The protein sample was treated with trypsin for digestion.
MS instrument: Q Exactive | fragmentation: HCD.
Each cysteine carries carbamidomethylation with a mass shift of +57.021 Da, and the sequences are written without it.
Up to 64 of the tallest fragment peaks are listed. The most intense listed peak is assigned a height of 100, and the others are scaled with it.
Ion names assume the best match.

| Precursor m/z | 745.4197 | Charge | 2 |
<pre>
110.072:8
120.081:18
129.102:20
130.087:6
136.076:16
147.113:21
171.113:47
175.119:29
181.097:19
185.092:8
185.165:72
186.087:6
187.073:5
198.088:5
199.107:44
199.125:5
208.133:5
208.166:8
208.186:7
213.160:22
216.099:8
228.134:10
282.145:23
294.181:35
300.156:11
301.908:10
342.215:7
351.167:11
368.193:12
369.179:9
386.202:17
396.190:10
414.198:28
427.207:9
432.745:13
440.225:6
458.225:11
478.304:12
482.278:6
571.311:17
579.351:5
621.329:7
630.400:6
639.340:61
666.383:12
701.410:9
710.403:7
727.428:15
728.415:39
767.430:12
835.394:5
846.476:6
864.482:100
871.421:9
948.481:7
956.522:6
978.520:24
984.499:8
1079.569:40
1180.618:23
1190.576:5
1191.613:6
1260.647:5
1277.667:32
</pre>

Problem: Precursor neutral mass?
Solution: Computed: 1488.825 Da. Method: (m/z − 1.00728) × 2.

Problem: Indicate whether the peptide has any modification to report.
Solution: Modifications to report: none.

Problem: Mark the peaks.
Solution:
mz,ion
147.11,y_1 +K
294.18,y_2 +F
478.30,y_4 +AI
579.35,y_5 +T
666.38,y_6 +S
767.43,y_7 +T
864.48,y_8 +P
432.75,y_8(2+)
978.52,y_9 +N
1079.57,y_10 +T
1180.62,y_11 +T
1277.67,y_12 +P
639.34,y_12(2+)
213.16,b_2 +IV
129.10,y_1-H2O
130.09,y_1-NH3
846.48,y_8-H2O
1260.65,y_12-NH3
185.17,a_2
171.11,PT-CO internal
181.10,PT-H2O internal
198.09,TN-H2O internal
199.11,PT internal
216.10,TN internal
282.15,PTT-H2O internal
300.16,PTT internal
414.20,PTTN internal
458.23,PTSTA internal
571.31,PTSTAI internal
120.08,imm F

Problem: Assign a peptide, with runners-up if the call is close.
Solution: IVPTTNPTSTAIFK
Probability: 0.99
Could also be: n/a

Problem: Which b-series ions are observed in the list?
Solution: b2.

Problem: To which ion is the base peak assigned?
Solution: The signal at m/z 864.482 is annotated y_8: the last 8 residues (PTSTAIFK), charge 1+.